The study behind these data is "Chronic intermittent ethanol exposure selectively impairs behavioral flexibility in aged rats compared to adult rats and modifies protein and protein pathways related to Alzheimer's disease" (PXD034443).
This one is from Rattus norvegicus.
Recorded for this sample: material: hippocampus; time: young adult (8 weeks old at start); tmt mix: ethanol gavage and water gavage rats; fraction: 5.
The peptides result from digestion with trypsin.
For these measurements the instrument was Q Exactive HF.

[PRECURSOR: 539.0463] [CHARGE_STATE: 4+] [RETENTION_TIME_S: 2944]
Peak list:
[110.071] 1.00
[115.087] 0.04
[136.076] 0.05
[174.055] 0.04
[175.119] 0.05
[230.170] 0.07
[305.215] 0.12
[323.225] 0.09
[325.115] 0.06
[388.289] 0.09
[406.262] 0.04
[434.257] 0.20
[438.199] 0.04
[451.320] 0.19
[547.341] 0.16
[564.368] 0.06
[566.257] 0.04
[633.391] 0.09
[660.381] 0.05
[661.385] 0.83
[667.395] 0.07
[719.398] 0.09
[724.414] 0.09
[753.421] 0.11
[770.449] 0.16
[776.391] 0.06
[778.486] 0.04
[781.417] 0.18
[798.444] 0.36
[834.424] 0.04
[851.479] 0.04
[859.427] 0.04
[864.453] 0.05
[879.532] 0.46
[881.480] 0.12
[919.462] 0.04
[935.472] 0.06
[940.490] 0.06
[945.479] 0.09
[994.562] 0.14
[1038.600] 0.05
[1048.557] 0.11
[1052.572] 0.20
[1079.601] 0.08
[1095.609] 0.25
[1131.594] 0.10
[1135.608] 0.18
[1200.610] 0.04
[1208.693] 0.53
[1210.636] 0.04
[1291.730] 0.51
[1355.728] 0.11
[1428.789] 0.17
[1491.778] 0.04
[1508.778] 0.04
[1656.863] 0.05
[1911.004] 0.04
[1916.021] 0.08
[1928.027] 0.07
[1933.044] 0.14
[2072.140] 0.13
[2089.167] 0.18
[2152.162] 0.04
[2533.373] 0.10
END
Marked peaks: 110.071 = H immonium | 305.215 = cleaved tag | 406.262 = a1 | 434.257 = b1 | 451.320 = y1 | 547.341 = b2 | 633.391 = a3 | 661.385 = b3 | 770.449 = a4 | 778.486 = y4 | 781.417 = b4-NH3 | 798.444 = b4 | 879.532 = y5 | 881.480 = b5-CH4SO | 945.479 = b5 | 994.562 = y6 | 1095.609 = y7 | 1208.693 = y8 | 1210.636 = b8-CH4SO | 1291.730 = y9-CH4SO | 1355.728 = y9 | 1428.789 = y10-CH4SO
Best match: [+304.2071]-ELNHM[+15.9949]LTDTGNRK[+304.2071]
Probability: 99%
Competing matches: none
PTMs: a TMTpro tag on the N-terminus, oxidation on M5 and a TMTpro tag on K13 | Molecular formula: C78[13C]14H155N23[15N]4O29S | Error: +0.2 ppm | Share of listed intensity explained: 65% | Backbone bonds with an ion: 10 of 12 | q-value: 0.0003 | Protein: Protein S100-A16 (S100a16, A6J6N9) | Location: 45-57 | Order not shown by the fragments: G10-R12